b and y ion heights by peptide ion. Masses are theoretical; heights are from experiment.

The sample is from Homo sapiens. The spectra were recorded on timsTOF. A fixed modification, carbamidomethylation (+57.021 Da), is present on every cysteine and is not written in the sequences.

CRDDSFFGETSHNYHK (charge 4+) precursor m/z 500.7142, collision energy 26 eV
349.672	39	y5++
432.166	25	b3
443.712	49	y7++
447.235	17	y3
508.233	65	y8++
536.744	100	y9++
547.193	48	b4
561.278	11	y4
610.278	63	y10++
634.225	54	b5
683.812	38	y11++
698.337	23	y5
781.293	26	b6
785.369	36	y6
886.417	54	y7
1072.481	20	y9

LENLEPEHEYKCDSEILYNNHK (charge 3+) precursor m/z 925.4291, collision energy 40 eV
357.177	61	b3
599.304	82	b5
675.321	39	y5
788.405	50	y6
842.393	32	y13++
901.489	62	y7
1088.492	100	y17++
1132.015	39	b18++
1153.013	47	y18++
1266.577	39	y20++

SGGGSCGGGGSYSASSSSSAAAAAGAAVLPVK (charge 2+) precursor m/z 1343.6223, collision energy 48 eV
555.386	27	y5
563.188	100	b7
677.231	43	b9
734.252	22	b10
754.482	32	y8
821.284	43	b11
825.519	34	y9
896.556	32	y10
1229.449	30	b15

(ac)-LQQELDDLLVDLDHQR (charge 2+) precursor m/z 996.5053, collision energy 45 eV
284.160	100	b2
303.178	62	y2
412.219	58	b3
440.236	34	y3
541.262	75	b4
555.263	53	y4
654.346	46	b5
668.347	32	y5
769.373	64	b6
783.374	52	y6
882.443	45	y7
884.400	39	b7
995.527	38	y8
997.484	84	b8
1108.611	58	y9
1110.568	62	b9
1209.636	45	b10
1223.638	27	y10
1338.665	40	y11
1451.749	25	y12
1580.792	58	y13

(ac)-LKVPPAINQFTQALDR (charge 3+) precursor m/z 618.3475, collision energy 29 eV
284.197	57	b2
352.190	65	y6++
381.250	96	b7++
383.265	41	b3
403.230	28	y3
438.271	52	b8++
474.267	48	y4
489.754	62	y8++
502.300	70	b9++
546.775	57	y9++
602.326	35	y5
603.317	71	y10++
626.358	48	b11++
648.408	27	b6
687.362	40	y12++
703.373	63	y6
725.906	60	b13++
735.889	100	y13++
761.492	39	b7
785.423	48	y14++
850.442	93	y7
875.535	37	b8
978.500	68	y8
1003.594	21	b9
1092.543	48	y9
1205.627	15	y10
1251.710	41	b11

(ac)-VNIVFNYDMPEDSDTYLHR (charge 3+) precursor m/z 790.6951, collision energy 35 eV
256.129	87	b2
369.213	100	b3
468.282	73	b4
615.350	49	b5
616.781	71	y10++
682.301	44	y11++
689.373	67	y5
729.393	55	b6
821.346	81	y13++
878.368	49	y14++
891.432	28	y7
892.456	61	b7
951.902	44	y15++
1001.436	33	y16++
1006.459	40	y8
1007.483	31	b8
1057.978	67	y17++
1135.501	27	y9
1232.554	27	y10
1478.622	23	y12

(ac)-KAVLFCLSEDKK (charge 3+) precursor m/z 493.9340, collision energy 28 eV
275.208	46	y2
341.218	43	b3
381.204	71	b6++
390.235	31	y3
440.216	81	y7++
454.302	34	b4
513.750	51	y8++
519.277	26	y4
570.292	34	y9++
601.371	14	b5
606.309	26	y5
619.826	37	y10++
655.345	100	y11++
719.393	21	y6
761.401	19	b6
879.424	28	y7
1026.492	57	y8

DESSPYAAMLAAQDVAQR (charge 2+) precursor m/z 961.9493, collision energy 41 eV
245.077	35	b2
303.178	20	y2
332.109	22	b3
374.215	81	y3
419.141	17	b4
473.283	37	y4
516.194	9	b5
588.310	13	y5
679.257	55	b6
716.369	69	y6
750.294	43	b7
787.406	84	y7
821.331	51	b8
858.443	100	y8
952.372	28	b9
971.527	37	y9
1065.456	32	b10
1102.567	43	y10
1136.493	10	b11
1173.604	31	y11
1207.530	13	b12
1244.642	23	y12
1335.589	23	b13
1407.705	14	y13
1504.758	21	y14
1549.684	22	b15
1620.721	8	b16

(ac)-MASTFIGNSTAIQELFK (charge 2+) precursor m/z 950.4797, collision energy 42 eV
294.181	5	y2
332.127	50	b3
407.265	7	y3
433.175	100	b4
536.308	31	y4
580.244	78	b5
664.366	50	y5
693.328	45	b6
750.349	12	b7
777.451	29	y6
848.488	22	y7
864.392	20	b8
949.535	8	y8
951.424	7	b9
1036.567	39	y9
1052.472	6	b10
1123.509	12	b11
1150.610	14	y10
1207.632	70	y11
1236.593	15	b12
1320.716	23	y12
1364.651	7	b13
1467.784	12	y13
1568.832	10	y14